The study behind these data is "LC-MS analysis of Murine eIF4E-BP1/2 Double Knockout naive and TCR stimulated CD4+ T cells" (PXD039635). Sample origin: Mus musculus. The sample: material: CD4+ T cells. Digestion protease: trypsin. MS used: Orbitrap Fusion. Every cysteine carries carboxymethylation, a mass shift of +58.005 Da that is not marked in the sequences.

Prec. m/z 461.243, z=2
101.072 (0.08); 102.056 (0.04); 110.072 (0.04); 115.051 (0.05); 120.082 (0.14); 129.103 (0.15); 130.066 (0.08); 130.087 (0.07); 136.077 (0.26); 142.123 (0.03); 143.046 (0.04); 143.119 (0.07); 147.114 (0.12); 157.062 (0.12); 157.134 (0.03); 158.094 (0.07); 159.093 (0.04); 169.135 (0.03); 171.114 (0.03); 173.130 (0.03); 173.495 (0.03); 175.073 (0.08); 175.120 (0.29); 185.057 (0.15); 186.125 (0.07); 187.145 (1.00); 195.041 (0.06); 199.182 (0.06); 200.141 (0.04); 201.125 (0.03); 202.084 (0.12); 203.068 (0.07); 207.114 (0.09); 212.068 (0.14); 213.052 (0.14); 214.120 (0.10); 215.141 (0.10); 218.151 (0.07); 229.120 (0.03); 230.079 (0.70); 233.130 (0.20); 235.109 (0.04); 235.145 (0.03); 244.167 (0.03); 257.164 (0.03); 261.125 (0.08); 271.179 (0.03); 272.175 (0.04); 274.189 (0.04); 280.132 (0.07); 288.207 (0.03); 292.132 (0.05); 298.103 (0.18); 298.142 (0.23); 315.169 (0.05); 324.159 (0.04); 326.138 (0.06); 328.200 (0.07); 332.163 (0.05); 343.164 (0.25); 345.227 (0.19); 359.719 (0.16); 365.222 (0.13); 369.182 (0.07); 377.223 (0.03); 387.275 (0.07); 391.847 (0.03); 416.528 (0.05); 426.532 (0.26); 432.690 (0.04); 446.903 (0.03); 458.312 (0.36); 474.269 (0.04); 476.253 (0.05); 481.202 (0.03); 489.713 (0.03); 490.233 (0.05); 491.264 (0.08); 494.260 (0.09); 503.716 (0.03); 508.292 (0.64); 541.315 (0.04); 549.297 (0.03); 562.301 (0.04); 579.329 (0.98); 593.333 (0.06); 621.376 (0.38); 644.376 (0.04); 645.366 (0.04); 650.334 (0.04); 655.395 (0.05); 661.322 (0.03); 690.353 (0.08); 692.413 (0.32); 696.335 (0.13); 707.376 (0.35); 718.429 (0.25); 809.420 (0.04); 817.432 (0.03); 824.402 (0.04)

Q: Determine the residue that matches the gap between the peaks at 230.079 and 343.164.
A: gap=113.085; residue=leucine or isoleucine (L/I); residue mass=113.084

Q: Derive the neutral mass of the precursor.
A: 920.471 Da, from (m/z − 1.00728) × 2.

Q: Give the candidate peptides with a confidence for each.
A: DNIAYGLR (0.99)

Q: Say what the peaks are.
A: y5 = 579.329 | b2 = 230.079 | y4 = 508.292 | y6 = 692.413 | y1 = 175.120 | Imm-Y = 136.077 | b3 = 343.164 | y3 = 345.227 | b2-H2O = 212.068 | b2-NH3 = 213.052 | a2 = 202.084 | y4-NH3 = 491.264 | y3-NH3 = 328.200 | y1-NH3 = 158.094 | b3-NH3 = 326.138 | AYG internal = 292.132 | a3 = 315.169 | y5-NH3 = 562.301 | y2-NH3 = 271.179 | y2 = 288.207